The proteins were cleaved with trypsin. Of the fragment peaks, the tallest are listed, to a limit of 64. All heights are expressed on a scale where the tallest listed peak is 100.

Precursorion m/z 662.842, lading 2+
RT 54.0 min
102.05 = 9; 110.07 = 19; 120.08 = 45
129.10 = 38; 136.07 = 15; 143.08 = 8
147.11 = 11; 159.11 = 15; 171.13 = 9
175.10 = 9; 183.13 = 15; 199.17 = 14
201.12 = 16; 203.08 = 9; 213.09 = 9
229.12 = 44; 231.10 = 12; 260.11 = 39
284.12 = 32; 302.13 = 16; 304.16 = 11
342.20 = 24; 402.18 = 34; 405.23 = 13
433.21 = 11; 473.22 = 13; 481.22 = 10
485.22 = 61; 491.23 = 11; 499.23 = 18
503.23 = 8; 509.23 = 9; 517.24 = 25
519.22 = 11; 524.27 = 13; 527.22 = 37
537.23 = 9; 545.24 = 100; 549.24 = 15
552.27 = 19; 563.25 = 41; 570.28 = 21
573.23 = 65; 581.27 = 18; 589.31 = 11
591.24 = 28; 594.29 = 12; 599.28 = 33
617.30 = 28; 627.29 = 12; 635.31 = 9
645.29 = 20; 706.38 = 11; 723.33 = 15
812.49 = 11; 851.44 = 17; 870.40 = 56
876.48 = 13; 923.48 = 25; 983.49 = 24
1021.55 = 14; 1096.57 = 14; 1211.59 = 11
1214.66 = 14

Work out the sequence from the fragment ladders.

Since the precursor at m/z 662.842 has charge 2+, its neutral mass is 1323.669 Da.

y-ion series, C-terminus onward, starting at 19.018 (water plus a proton):
y1 147.11: +128.09 = K
y(n) 594.29: +447.18 = a gap of unknown composition
y(n) 723.33: +129.04 = E
y(n) 870.40: +147.07 = F
y(n) 983.49: +113.09 = L/I
y(n) 1096.57: +113.08 = L/I
y(n) 1211.59: +115.02 = D
Subtracting the last y ion from MH+: 113.09 = L/I

b ladder, starting at 1.007 for a proton, read from the N-terminus:
b2 229.12: +228.11 = possibly D + L/I, or E + V, or M + P
b3 342.20: +113.08 = L/I

That gives LDLLFE{447.18}K; these steps do not settle the rest. Mass does not tell L from I, so L stands for either.

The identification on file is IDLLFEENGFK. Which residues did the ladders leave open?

Gap 447.18 -> ENGF (447.175)
Calculated mass 1323.671 Da; observed 1323.669 Da.

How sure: high
Fragment ions: imm E = 102.05; imm F = 120.08; y1 = 147.11; a2 = 201.12; b2 = 229.12; b3 = 342.20; y5 = 594.29; y6 = 723.33; y7 = 870.40; y8 = 983.49; y9 = 1096.57; y10 = 1211.59